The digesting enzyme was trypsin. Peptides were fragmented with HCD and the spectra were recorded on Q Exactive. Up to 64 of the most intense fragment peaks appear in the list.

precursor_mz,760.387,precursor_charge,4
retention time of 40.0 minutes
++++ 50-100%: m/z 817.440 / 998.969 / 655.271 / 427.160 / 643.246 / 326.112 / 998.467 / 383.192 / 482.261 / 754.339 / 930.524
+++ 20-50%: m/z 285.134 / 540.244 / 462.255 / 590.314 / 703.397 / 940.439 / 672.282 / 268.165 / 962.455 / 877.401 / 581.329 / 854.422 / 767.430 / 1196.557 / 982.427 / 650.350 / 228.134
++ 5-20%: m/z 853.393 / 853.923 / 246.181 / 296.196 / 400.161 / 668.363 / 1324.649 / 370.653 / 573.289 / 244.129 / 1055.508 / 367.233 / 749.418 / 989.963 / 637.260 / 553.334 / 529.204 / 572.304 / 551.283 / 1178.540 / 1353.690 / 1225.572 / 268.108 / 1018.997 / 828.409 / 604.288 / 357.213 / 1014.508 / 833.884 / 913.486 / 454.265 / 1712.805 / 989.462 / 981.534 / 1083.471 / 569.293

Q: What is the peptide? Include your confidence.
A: FHDENPLETLKPVADSSDILNIQSEVK (confidence 0.99)

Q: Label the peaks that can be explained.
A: 228.134 -> int. LN | 246.181 -> y2 | 268.165 -> int. PVA | 285.134 -> b2 | 357.213 -> y3-H2O | 370.653 -> b6(2+) | 383.192 -> int. PVAD | 400.161 -> b3 | 462.255 -> y4 | 529.204 -> b4 | 572.304 -> y5-H2O | 573.289 -> y5-NH3 | 590.314 -> y5 | 643.246 -> b5 | 703.397 -> y6 | 817.440 -> y7 | 853.923 -> b15(2+) | 854.422 -> b15(2+) M+1 | 930.524 -> y8 | 982.427 -> b8 | 989.462 -> b18-H2O(2+) | 989.963 -> b18-H2O(2+) M+1 | 998.467 -> b18(2+) | 998.969 -> b18(2+) M+1 | 1083.471 -> b9 | 1178.540 -> b10-H2O | 1196.557 -> b10 | 1324.649 -> b11